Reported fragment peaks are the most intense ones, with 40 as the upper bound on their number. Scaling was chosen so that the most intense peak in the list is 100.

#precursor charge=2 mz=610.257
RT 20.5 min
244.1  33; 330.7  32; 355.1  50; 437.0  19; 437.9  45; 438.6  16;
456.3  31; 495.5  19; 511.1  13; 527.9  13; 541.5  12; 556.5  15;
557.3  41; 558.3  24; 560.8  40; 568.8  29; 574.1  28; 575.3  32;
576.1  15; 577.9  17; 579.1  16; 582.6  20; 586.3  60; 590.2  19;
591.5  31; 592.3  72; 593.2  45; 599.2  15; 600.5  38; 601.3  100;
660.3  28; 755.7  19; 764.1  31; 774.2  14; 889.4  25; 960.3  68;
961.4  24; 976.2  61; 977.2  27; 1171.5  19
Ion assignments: {"244.1": "y2", "456.3": "y4", "774.2": "y7", "889.4": "y8", "960.3": "y9", "560.8": "y10++", "764.1": "b7", "976.2": "b9", "601.3": "precursor-H2O++", "961.4": "y9 isotope", "977.2": "b9 isotope"}
Proposed peptides:
1. VC[+57.0215]ADC[+57.0215]SAPDPK (99%)
Mods: carbamidomethylation on C2 and carbamidomethylation on C5 | Calculated mass: 1218.5009 Da | Bonds covered: 6 of 10 | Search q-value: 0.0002

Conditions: The protease used was trypsin. Which fragmentation method? CID. MS2 resolution: low (0.5 m/z tolerance).